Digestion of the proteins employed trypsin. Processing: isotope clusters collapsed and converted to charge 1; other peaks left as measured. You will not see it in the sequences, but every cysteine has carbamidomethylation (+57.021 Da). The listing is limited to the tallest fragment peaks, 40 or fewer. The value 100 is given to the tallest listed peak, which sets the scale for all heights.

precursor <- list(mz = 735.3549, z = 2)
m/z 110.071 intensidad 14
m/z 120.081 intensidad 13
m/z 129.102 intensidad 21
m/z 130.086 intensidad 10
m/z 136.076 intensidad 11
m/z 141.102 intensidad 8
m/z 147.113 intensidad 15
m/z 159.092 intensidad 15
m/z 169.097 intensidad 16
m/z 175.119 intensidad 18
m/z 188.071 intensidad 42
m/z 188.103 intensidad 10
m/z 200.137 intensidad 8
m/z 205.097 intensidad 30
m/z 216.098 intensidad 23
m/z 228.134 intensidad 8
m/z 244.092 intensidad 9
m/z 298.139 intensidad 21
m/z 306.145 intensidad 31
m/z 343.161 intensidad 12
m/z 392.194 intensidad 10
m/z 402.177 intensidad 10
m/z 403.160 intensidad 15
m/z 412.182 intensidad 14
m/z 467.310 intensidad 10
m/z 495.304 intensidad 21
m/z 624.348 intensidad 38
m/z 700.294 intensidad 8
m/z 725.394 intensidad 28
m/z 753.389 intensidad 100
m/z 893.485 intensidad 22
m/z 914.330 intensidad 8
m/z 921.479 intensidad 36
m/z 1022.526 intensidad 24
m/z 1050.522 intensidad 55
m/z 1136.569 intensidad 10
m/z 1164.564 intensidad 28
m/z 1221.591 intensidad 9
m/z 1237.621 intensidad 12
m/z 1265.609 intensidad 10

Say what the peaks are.
141.102 is internal AP-CO, 159.092 is immonium W, 169.097 is internal AP, 188.103 is internal NT-CO, 205.097 is y1, 216.098 is internal NT, 244.092 is internal EN, 298.139 is internal EPA, 306.145 is y2, 402.177 is y3-H2O, 403.160 is y3-NH3, 412.182 is internal PAEN, 467.310 is a5, 495.304 is b5, 624.348 is b6, 700.294 is y6-NH3, 725.394 is a7, 753.389 is b7, 893.485 is a9, 921.479 is b9, 1022.526 is a10, 1050.522 is b10, 1136.569 is a11, 1164.564 is b11, 1237.621 is a12, 1265.609 is b12

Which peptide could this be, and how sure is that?
RAPAVEEPAENTW [confident]

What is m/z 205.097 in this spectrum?
m/z 205.097 = y1; the last residue (W), charge 1+.

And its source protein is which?
SFRICE_016790 (LOC118277087, A0A2H1WSX9, Spodoptera frugiperda), residues 157 to 169.

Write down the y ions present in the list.
y1 and y2.